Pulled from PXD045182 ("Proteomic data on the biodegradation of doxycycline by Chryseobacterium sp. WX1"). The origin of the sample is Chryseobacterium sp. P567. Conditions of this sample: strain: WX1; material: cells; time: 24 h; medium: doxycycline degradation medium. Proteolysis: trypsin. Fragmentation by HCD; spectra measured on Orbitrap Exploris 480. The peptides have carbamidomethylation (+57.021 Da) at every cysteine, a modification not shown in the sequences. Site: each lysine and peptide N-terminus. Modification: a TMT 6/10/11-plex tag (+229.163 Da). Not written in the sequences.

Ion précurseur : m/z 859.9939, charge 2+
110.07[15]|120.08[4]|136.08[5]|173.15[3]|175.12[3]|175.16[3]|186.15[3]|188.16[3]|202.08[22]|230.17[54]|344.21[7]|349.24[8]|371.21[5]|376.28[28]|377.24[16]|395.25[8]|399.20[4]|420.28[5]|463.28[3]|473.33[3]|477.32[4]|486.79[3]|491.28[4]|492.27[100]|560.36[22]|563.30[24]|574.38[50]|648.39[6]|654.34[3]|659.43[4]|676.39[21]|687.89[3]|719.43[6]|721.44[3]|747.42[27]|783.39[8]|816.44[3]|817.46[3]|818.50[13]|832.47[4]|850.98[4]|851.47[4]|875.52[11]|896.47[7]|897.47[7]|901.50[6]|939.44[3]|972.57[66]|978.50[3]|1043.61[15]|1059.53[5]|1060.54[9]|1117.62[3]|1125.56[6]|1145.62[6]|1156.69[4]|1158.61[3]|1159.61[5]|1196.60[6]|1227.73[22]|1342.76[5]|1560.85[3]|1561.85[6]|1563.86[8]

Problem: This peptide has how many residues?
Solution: Residues: 12.

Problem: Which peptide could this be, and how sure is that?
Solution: FN[+0.9840]AIAPGPFPTK
Chance of being right: 99%

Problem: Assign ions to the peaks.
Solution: [(492.27, "b2"), (972.57, "y7"), (230.17, "whole tag"), (574.38, "y3"), (376.28, "y1"), (747.42, "b5"), (563.30, "b3"), (1227.73, "y10"), (676.39, "b4"), (377.24, "b1"), (1043.61, "y8"), (818.50, "y5"), (875.52, "y6"), (349.24, "a1"), (648.39, "a4"), (901.50, "b7"), (1145.62, "b9"), (719.43, "a5"), (1342.76, "y11"), (477.32, "y2"), (850.98, "precursor-18^2"), (120.08, "immonium F"), (1156.69, "y9"), (399.20, "int(PGPF)"), (486.79, "y7^2"), (1117.62, "a9"), (721.44, "y4")]

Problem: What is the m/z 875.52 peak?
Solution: For m/z 875.52, the assignment is y6: the last 6 residues (GPFPTK), charge 1+.

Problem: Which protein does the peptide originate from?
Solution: SDR family oxidoreductase (EG352_17860, A0AAD0YYM3, Chryseobacterium indologenes), residues 192 to 203; number of other genes with the same peptide: 4.

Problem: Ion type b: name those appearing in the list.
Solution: b1, b2, b3, b4, b5, b7 and b9.

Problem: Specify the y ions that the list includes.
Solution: y1, y2, y3, y4, y5, y6, y7, y8, y9, y10 and y11.